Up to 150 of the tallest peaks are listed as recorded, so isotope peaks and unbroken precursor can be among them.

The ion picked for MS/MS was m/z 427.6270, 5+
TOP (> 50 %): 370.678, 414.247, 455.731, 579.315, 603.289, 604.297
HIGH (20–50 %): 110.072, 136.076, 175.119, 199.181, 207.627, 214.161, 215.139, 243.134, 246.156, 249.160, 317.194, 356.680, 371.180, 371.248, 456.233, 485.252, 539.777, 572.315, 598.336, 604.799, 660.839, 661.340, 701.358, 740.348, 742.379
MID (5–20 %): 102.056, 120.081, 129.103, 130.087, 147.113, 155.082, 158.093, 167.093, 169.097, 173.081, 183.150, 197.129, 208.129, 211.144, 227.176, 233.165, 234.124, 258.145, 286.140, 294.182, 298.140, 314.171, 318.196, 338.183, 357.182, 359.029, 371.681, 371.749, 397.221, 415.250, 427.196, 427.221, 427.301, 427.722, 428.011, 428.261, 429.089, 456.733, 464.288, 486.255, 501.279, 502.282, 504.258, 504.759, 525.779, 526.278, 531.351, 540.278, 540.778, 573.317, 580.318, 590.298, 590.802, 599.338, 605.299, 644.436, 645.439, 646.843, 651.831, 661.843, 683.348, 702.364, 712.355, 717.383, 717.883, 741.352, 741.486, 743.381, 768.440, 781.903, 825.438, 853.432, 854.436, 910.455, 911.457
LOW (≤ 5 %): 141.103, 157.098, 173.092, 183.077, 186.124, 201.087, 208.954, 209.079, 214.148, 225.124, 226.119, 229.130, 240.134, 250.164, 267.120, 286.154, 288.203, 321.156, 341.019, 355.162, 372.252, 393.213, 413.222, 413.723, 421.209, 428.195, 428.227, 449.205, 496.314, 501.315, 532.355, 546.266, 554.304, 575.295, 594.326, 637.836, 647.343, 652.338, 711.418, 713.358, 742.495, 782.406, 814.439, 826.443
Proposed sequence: REPYGHLGPAELLEASPAAR
Confidence in the match: 99%
Elemental formula: C94H148N28O29
Monoisotopic mass: 2133.0967 Da
Share of listed intensity explained: 62%
Source protein: Ribosomal oxygenase 1 (RIOX1, Q9H6W3)
Residues: 94-113
Organism: Homo sapiens
Residues the ladder does not order: R1-E2, P3-Y4
Assignments:
102.056: immonium E
110.072: immonium H
136.076: immonium Y
141.103: int(PA-CO)
155.082: int(GP)
158.093: y1-NH3
169.097: int(PA)
173.092: int(AE-CO)
175.119: y1
183.077: int(AE-H2O)
199.181: int(LL-CO)
201.087: int(AE)
207.627: y4++
208.129: y4++ isotope
215.139: int(EL-CO)
225.124: int(EL-H2O)
226.119: int(GPA)
227.176: int(LL)
229.130: y2-NH3
240.134: int(PAA)
243.134: int(EL)
246.156: y2
286.154: b2
298.140: int(PAE)
314.171: int(AEL)
317.194: y3
318.196: y3 isotope
355.162: int(GPAE)
370.678: b6++
371.180: b6++ isotope
371.681: b6++ 2nd isotope
397.221: y4-NH3
414.247: y4
415.250: y4 isotope
455.731: b8++
456.233: b8++ isotope
456.733: b8++ 2nd isotope
501.279: y5
502.282: y5 isotope
504.258: b9++
504.759: b9++ isotope
539.777: b10++
540.278: b10++ isotope
540.778: b10++ 2nd isotope
546.266: b4
554.304: y6-H2O
572.315: y6
573.317: y6 isotope
575.295: a5
603.289: b5
604.297: b11++
604.799: b11++ isotope
605.299: b11++ 2nd isotope
651.831: b12-H2O++
652.338: b12-H2O++ isotope
660.839: b12++
661.340: b12++ isotope
661.843: b12++ 2nd isotope
683.348: y7-H2O
701.358: y7
702.364: y7 isotope
712.355: a6
713.358: a6 isotope
717.383: b13++
717.883: b13++ isotope
740.348: b6
741.352: b6 isotope
781.903: b14++
782.406: b14++ isotope
814.439: y8
825.438: a7
826.443: a7 isotope
853.432: b7
854.436: b7 isotope
910.455: b8
911.457: b8 isotope
Further peaks fit a co-eluting peptide: LYDGLFK [z=2] - y1 147.113, y2 294.182, b4 449.205, y4 464.288, y5 579.315, y6 742.379

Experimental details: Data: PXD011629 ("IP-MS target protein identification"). Antibody cross-linked to CNBr-activated Sepharose 4B, pull-down from membrane or nuclear extracts; target band excised from Coomassie-stained SDS-PAGE, in-gel digested; LC-MS/MS on Q Exactive or LTQ Orbitrap Velos. Experimental condition: material: SDS-PAGE gel band of immunoprecipitate; treatment: immunoprecipitation with monoclonal antibody; extract: antibody pull-down, in-gel digest. Digest: trypsin. These are HCD spectra.